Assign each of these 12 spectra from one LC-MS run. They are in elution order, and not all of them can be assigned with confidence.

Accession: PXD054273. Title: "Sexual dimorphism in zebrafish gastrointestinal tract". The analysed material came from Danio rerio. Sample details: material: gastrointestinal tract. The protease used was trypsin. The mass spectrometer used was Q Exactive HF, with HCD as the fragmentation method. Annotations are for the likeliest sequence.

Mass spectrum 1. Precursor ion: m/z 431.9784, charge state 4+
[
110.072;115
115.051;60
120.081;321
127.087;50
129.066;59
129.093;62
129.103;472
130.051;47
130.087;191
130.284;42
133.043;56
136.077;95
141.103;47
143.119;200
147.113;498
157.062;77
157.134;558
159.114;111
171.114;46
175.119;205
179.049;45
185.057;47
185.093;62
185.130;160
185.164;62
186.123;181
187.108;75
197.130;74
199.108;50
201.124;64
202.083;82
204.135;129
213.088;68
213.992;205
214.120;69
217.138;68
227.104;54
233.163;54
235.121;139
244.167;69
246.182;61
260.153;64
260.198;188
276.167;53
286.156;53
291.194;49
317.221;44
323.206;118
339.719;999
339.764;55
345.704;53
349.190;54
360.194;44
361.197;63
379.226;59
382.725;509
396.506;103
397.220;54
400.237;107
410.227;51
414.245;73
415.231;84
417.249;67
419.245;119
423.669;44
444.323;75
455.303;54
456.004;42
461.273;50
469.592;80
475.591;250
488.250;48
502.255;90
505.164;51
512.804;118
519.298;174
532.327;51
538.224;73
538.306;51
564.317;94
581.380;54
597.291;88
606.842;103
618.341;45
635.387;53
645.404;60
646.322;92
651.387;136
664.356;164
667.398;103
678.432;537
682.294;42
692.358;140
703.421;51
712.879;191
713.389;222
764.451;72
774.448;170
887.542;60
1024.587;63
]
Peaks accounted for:
y1+: 175.119
y2+: 276.167
y5+: 645.404
y5++: 323.206
y6+: 774.448
y7+: 887.542
y8+: 1024.587
y8++: 512.804
y10++: 606.842
y11++: 664.356
y12++: 712.879
y12+++: 475.591
b2+: 187.108
y3-H2O++: 186.123
a2+: 159.114
imm(H): 110.072
Peptide call: VSNPDSTHIEAK[Carbamidomethyl]LTR 70% or another sequence or form 30%

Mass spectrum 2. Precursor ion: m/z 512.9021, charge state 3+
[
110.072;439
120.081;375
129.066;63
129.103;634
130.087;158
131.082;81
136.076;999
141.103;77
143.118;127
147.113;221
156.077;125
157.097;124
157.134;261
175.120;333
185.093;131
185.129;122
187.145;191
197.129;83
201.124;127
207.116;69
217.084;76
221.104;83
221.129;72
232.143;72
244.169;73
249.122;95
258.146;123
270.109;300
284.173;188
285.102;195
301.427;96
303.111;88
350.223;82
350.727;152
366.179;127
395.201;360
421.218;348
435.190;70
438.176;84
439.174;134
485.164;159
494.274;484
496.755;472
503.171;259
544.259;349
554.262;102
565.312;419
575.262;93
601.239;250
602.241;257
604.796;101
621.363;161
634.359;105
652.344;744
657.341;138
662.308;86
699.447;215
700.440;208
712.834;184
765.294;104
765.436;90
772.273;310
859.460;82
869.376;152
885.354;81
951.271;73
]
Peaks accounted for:
y1+: 175.120
y2+: 232.143
y3+: 395.201
y4+: 494.274
y5+: 565.312
y6+: 652.344
y7+: 765.436
b2+: 285.102
b3+: 503.171
b6+: 772.273
b7+: 885.354
b2-CH4SO+: 221.104
b3-CH4SO+: 439.174
b3-H2O+: 485.164
int SAV: 258.146
int PGD: 270.109
imm(H): 110.072
imm(Y): 136.076
Peptide call: HM[Oxidation]W[Dioxidation]PGDLSAVYGR 90%
Chemical formula: C67H97N19O21S

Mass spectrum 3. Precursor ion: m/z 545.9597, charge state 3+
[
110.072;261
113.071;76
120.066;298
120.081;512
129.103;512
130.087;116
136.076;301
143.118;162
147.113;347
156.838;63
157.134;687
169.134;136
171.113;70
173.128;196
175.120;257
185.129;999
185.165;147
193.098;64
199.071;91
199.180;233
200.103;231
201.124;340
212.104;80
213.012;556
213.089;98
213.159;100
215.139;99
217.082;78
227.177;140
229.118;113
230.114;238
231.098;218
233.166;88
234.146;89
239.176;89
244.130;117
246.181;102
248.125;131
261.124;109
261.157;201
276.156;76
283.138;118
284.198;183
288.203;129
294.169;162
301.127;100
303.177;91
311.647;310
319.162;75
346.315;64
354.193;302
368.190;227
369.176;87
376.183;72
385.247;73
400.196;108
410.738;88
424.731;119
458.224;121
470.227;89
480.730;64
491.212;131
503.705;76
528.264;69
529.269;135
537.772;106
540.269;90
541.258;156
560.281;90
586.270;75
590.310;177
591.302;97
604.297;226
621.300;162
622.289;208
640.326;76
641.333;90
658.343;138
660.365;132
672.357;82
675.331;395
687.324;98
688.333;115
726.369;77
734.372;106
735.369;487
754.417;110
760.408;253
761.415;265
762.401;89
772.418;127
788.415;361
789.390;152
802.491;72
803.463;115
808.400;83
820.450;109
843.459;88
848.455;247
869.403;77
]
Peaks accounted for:
y1+: 147.113
y2+: 261.157
y3+: 376.183
y4+: 491.212
y5+: 604.297
y6+: 675.331
y7+: 788.415
b4++: 283.138
b5+: 622.289
b5++: 311.647
b6+: 735.369
b6++: 368.190
b7+: 848.455
b7++: 424.731
y1-H2O+: 129.103
y1-NH3+: 130.087
y2-NH3+: 244.130
b2-H2O+: 319.162
int GLI: 284.198
imm(H): 110.072
Peptide call: [Carbamyl]-RHPMGLIIALDDNK 30% or another sequence or form 70%

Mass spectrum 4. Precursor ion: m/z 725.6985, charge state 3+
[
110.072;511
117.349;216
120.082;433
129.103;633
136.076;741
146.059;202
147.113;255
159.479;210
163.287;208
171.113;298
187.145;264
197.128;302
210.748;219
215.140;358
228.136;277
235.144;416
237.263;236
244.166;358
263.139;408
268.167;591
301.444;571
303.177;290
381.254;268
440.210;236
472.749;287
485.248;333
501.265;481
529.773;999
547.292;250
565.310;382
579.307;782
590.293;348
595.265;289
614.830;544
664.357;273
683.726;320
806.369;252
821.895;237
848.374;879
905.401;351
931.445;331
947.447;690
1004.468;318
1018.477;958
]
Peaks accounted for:
y2+: 303.177
y5+: 590.293
y7+: 848.374
y8+: 947.447
y9+: 1018.477
y14++: 806.369
y16++: 931.445
b2+: 215.140
b8++: 472.749
b9++: 529.773
b10++: 579.307
b11++: 614.830
b12++: 664.357
b2-H2O+: 197.128
a2+: 187.145
int LG: 171.113
imm(H): 110.072
Peptide call: LTVHLGEH[Carbamidomethyl]NVAVEEGTEQR 50% or LTVHLGE[Carbamidomethyl]HNVAVEEGTEQR 20% or another sequence or form 30%

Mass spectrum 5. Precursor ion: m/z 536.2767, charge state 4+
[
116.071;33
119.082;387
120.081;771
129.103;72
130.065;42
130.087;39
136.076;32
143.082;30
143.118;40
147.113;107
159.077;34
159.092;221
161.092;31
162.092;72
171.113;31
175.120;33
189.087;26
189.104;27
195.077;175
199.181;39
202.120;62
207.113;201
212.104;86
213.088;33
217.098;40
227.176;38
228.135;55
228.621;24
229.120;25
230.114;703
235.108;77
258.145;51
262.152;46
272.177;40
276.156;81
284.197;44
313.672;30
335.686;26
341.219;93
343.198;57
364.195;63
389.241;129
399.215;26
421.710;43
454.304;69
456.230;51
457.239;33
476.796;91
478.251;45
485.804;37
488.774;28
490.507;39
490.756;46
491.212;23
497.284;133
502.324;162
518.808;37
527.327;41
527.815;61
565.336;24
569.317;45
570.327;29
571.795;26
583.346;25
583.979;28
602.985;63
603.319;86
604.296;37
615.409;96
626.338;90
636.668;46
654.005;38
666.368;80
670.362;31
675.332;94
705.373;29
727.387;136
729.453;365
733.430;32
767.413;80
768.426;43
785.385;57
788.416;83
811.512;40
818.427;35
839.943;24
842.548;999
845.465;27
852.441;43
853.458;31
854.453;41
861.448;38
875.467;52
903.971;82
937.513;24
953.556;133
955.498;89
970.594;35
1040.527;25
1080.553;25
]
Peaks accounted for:
y1+: 175.120
y2+: 262.152
y3+: 456.230
y3++: 228.621
y4+: 569.317
y5+: 626.338
y5++: 313.672
y6+: 727.387
y6++: 364.195
y7++: 421.710
y8+: 955.498
y8++: 478.251
y14++: 839.943
y15++: 875.467
y15+++: 583.979
y16++: 903.971
y16+++: 602.985
y17+++: 636.668
b2+: 235.108
y4-H2O++: 276.156
b2-H2O+: 217.098
a2+: 207.113
int TGA-H2O: 212.104
int TGA: 230.114
imm(F): 120.081
imm(W): 159.092
y16+++ isotope: 603.319
Peptide call: FSTGANRPGIWIDTGIH[Carbamidomethyl]SR 45% or FSTGANRPGIWIDTGLH[Carbamidomethyl]SR 45%

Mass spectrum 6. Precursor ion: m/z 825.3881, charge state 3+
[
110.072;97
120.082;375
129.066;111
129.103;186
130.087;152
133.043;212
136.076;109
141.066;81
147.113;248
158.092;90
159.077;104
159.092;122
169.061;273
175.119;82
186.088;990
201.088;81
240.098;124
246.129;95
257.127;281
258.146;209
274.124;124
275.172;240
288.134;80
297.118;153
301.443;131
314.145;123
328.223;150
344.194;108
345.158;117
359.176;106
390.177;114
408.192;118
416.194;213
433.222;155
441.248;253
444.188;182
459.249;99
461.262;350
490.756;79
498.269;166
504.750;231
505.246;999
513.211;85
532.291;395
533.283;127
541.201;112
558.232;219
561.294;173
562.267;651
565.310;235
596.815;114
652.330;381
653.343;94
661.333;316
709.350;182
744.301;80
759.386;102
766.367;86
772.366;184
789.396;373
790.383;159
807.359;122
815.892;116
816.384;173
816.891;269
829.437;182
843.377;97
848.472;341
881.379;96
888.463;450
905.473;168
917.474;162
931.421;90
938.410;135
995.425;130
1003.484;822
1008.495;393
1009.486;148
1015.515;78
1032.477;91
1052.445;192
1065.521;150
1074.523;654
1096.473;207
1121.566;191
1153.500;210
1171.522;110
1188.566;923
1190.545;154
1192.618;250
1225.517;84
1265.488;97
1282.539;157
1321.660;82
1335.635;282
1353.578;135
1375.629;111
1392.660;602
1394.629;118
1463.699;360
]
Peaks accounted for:
y1+: 147.113
y4+: 408.192
y5+: 505.246
y7+: 766.367
y8+: 938.410
y9+: 1052.445
y10+: 1153.500
y11+: 1282.539
y12+: 1353.578
b5+: 565.310
b8+: 848.472
b9+: 1008.495
b9++: 504.750
b10+: 1121.566
b10++: 561.294
b11+: 1192.618
b11++: 596.815
b12+: 1321.660
b12++: 661.333
y1-H2O+: 129.103
y1-NH3+: 130.087
y4-CH4SO+: 344.194
y5-CH4SO+: 441.248
int C[Carbamidomethyl]LA: 345.158
int NFPG: 416.194
imm(H): 110.072
imm(F): 120.082
imm(C(cam)): 133.043
Peptide call: INTHVSPVC[Carbamidomethyl]LAETND[Carbamidomethyl]NFPGGM[Oxidation]K 65% or INTHVSPVC[Carbamidomethyl]LAETND[Carbamidomethyl]NFP[Oxidation]GGMK 10% or another sequence or form 25%

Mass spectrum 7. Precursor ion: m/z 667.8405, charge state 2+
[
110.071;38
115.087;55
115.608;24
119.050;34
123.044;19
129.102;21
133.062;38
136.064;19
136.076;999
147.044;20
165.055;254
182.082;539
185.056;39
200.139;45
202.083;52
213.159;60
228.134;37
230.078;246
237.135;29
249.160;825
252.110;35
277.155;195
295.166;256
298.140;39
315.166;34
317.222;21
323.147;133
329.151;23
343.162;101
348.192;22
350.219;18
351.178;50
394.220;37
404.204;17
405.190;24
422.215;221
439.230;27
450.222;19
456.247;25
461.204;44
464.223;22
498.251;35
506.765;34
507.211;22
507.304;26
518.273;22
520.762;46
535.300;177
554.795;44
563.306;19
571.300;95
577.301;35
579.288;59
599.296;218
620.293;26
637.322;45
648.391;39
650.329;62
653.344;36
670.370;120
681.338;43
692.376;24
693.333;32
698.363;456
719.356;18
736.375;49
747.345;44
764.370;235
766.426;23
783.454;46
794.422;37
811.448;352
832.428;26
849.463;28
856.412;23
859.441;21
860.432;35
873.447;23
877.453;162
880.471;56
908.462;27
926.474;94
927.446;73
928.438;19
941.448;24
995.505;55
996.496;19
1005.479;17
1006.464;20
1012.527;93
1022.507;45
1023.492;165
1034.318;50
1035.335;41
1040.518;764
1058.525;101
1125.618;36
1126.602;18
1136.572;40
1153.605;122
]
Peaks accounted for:
y1+: 182.082
y2+: 295.166
y5+: 637.322
y7+: 873.447
y9+: 1058.525
b2+: 277.155
b3+: 348.192
b5+: 599.296
b6+: 698.363
b7+: 811.448
b8+: 926.474
b9+: 1040.518
b9++: 520.762
b10+: 1153.605
b10++: 577.301
y4-NH3+: 507.211
y5-NH3+: 620.293
y6-NH3+: 719.356
b6-NH3+: 681.338
b7-NH3+: 794.422
b8-H2O+: 908.462
b9-H2O+: 1022.507
b9-NH3+: 1023.492
b10-NH3+: 1136.572
a2+: 249.160
a5+: 571.300
a6+: 670.370
a7+: 783.454
a9+: 1012.527
int NL-CO: 200.139
int N[Deamidated]N-CO: 202.083
int VL: 213.159
int NL: 228.134
int N[Deamidated]N: 230.078
int HV: 237.135
int NH: 252.110
int ANH: 323.147
int LN[Deamidated]N: 343.162
int HVL: 350.219
int NHV: 351.178
int ANHV: 422.215
int LN[Deamidated]NL: 456.247
imm(H): 110.071
imm(Y): 136.076
Peptide call: YIANHVLN[Deamidated]NLY 90% or YIANHVLNN[Deamidated]LY 10%
Chemical formula: C62H91N15O18

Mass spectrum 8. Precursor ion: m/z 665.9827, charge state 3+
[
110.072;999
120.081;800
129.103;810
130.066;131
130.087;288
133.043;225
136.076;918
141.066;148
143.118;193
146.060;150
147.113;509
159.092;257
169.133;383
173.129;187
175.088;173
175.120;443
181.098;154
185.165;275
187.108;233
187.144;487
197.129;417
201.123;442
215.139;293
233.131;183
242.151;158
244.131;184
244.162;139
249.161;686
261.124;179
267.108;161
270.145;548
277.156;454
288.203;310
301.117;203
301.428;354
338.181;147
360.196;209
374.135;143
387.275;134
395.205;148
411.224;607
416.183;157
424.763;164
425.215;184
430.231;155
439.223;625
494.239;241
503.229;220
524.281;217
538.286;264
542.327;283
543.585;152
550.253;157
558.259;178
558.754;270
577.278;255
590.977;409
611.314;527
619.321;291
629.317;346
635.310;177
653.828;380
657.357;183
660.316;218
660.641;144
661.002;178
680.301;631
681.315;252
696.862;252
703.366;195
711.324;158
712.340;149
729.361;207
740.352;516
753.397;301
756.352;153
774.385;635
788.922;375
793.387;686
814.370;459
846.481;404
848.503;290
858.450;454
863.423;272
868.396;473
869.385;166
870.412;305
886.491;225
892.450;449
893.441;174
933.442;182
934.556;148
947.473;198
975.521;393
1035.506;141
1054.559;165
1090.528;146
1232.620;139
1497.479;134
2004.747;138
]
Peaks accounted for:
y1+: 175.120
y2+: 288.203
y4+: 577.278
y5+: 740.352
y6+: 868.396
y7++: 503.229
y10++: 681.315
y12++: 814.370
b2+: 270.145
b5+: 635.310
b7+: 863.423
y8-H2O++: 558.259
y8-NH3++: 558.754
a2+: 242.151
parent-NH3+++: 660.316
int LDQH: 494.239
imm(H): 110.072
imm(C(cam)): 133.043
imm(Y): 136.076
Peptide call: [Formyl]-QLVHELDQHQYC[Carbamidomethyl]ELR 85% or another sequence or form 15%
Chemical formula: C85H130N26O28S

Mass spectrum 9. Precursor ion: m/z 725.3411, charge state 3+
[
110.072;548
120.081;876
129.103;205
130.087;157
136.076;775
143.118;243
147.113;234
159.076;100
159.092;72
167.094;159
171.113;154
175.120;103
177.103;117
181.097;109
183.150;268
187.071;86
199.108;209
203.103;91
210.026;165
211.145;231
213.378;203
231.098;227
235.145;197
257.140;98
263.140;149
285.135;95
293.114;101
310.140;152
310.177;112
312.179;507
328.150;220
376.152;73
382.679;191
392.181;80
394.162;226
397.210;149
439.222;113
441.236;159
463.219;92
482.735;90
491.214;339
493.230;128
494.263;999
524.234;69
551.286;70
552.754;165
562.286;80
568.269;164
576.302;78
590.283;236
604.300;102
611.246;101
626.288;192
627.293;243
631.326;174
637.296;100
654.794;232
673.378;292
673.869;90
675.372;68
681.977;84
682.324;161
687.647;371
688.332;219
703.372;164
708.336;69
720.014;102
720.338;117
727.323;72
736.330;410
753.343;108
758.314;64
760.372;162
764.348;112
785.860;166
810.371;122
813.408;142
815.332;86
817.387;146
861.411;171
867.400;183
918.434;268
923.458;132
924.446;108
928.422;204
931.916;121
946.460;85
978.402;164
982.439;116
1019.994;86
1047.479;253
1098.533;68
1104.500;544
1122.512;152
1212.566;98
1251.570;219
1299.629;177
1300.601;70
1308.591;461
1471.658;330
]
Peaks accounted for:
y1+: 147.113
y2+: 310.177
y3+: 397.210
y3++: 199.108
y4+: 494.263
y5+: 631.326
y6+: 817.387
y7+: 918.434
y8+: 1047.479
y9+: 1104.500
y9++: 552.754
y10+: 1251.570
y10++: 626.288
y11+: 1308.591
y11++: 654.794
y12+: 1471.658
y12++: 736.330
y13++: 785.860
y14++: 867.400
y15++: 931.916
y16++: 982.439
y17+++: 687.647
b2+: 211.145
b4+: 441.236
b5+: 604.300
b6+: 703.372
b8+: 923.458
y1-H2O+: 129.103
y1-NH3+: 130.087
y12-H2O++: 727.323
a2+: 183.150
a5+: 576.302
a6+: 675.372
int GE-CO: 159.076
int GE: 187.071
int TE-CO: 203.103
int TE: 231.098
int YV-CO: 235.145
int YV: 263.140
int EY: 293.114
int PTE-H2O: 310.140
int PTE: 328.150
int TEY-H2O: 376.152
int EYV: 392.181
int TEY: 394.162
int PTEY: 491.214
int TEYV: 493.230
int PTEYV: 590.283
int PTEYVY: 753.343
imm(H): 110.072
imm(F): 120.081
imm(Y): 136.076
Peptide call: LPTEYVYGFGETE[Carbamidomethyl]HPSYK 35% or LPTEYVYGFGETEH[Carbamidomethyl]PSYK 30% or LPTEYVYGFGE[Carbamidomethyl]TEHPSYK 10% or another sequence or form 25%

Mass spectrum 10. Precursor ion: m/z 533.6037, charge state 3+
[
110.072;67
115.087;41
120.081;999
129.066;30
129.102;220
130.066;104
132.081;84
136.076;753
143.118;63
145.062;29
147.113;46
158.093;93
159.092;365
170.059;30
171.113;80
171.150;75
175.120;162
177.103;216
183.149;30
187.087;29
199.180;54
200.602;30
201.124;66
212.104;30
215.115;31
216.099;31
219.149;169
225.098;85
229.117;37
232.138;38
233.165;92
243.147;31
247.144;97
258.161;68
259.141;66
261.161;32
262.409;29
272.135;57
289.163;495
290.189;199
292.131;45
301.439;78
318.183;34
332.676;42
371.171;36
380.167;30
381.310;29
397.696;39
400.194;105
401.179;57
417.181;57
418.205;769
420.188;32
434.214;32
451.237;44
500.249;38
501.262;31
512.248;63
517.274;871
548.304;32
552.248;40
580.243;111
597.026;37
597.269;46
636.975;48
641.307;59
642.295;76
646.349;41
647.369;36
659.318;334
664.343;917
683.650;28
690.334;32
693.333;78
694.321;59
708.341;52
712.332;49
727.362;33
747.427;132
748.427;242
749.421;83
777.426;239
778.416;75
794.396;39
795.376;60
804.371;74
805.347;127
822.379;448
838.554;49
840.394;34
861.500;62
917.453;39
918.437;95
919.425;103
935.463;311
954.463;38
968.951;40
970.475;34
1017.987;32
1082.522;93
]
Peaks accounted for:
y1+: 175.120
y2+: 232.138
y3+: 289.163
y4+: 418.205
y5+: 517.274
y5++: 259.141
y6+: 664.343
y6++: 332.676
y7+: 777.426
b2+: 243.147
b5+: 512.248
b6+: 659.318
b7+: 822.379
b8+: 935.463
b9+: 1082.522
y1-NH3+: 158.093
y2-NH3+: 215.115
y3-NH3+: 272.135
y4-H2O+: 400.194
y4-NH3+: 401.179
y4-H2O++: 200.602
y5-NH3+: 500.249
b6-H2O+: 641.307
b6-NH3+: 642.295
b7-H2O+: 804.371
b7-NH3+: 805.347
b8-H2O+: 917.453
b8-NH3+: 918.437
int VE-CO: 201.124
int NP: 212.104
int FV-CO: 219.149
int VE: 229.117
int LF-CO: 233.165
int FV: 247.144
int LF: 261.161
int PN[Deamidated]GF: 417.181
int PN[Deamidated]GFY: 580.243
imm(F): 120.081
imm(Y): 136.076
Peptide call: KNPN[Deamidated]GFYLFVEGGR 90%
Chemical formula: C74H107N19O21

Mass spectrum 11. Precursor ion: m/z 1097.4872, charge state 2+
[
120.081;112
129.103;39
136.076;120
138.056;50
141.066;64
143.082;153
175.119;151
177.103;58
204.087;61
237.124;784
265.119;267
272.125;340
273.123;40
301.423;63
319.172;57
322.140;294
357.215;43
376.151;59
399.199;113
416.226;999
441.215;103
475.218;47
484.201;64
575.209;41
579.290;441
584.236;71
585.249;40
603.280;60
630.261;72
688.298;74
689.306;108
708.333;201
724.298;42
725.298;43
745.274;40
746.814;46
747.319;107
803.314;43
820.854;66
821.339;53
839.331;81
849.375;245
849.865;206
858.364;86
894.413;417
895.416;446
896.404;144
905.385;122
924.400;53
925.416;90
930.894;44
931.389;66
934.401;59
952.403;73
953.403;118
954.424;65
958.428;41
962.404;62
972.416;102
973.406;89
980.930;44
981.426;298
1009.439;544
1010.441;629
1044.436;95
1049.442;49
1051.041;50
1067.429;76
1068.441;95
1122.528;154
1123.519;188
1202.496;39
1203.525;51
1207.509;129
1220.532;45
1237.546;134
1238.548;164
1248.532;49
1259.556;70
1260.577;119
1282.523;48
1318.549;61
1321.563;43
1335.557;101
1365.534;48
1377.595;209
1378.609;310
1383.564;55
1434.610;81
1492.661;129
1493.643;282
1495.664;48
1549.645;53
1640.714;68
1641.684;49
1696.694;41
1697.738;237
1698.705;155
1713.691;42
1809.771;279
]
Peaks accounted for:
y1+: 175.119
y4+: 630.261
y5+: 745.274
y6+: 858.364
y7+: 973.406
y8+: 1044.436
y9+: 1207.509
y10+: 1335.557
y11+: 1434.610
y12+: 1549.645
y14+: 1809.771
y14++: 905.385
b2+: 143.082
b3+: 272.125
y10-NH3+: 1318.549
y15-NH3++: 953.403
imm(Y): 136.076
Peptide call: AAEIPYDVQYADIDYM[Dioxidation]ER 85% or another sequence or form 15%
Chemical formula: C96H140N22O35S

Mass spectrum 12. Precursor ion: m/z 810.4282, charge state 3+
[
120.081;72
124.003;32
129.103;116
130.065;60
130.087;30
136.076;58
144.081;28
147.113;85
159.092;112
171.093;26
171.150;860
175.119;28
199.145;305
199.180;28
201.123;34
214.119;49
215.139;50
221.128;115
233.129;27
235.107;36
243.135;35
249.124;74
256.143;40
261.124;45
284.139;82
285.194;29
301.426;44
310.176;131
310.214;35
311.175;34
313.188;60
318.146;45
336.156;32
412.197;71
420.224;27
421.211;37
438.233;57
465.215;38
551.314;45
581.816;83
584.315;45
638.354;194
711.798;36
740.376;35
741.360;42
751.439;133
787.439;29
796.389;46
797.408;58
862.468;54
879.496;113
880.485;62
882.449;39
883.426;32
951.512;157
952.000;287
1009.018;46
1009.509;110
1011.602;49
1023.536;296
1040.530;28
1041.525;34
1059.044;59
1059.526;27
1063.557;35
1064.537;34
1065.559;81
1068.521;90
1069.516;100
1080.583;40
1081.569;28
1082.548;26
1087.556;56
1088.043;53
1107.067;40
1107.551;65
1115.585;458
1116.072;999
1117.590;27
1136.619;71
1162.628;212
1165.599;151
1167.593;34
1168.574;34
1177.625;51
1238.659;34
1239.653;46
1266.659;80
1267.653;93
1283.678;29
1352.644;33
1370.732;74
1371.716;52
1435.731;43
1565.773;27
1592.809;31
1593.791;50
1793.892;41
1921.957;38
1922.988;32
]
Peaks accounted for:
y1+: 147.113
y2+: 310.176
y3+: 438.233
y4+: 551.314
y5+: 638.354
y6+: 751.439
y8+: 1065.559
y9+: 1162.628
y9++: 581.816
y11+: 1435.731
y15++: 952.000
y16++: 1009.509
y17++: 1059.044
y18++: 1087.556
y19++: 1116.072
y20++: 1165.599
b2+: 199.145
b4+: 313.188
b9+: 879.496
b11+: 1081.569
b12+: 1267.653
y1-H2O+: 129.103
y1-NH3+: 130.087
y3-H2O+: 420.224
y3-NH3+: 421.211
y19-H2O++: 1107.067
y19-NH3++: 1107.551
b9-NH3+: 862.468
b11-H2O+: 1063.557
b11-NH3+: 1064.537
a2+: 171.150
a4+: 285.194
a12+: 1239.653
int IS: 201.123
int VGG: 214.119
int WP-CO: 256.143
int WP: 284.139
int PWQ: 412.197
imm(Y): 136.076
imm(W): 159.092
Peptide call: VVGGVDVRPN[Deamidated]SWPWQISLQYK 95%
Chemical formula: C113H169N29O31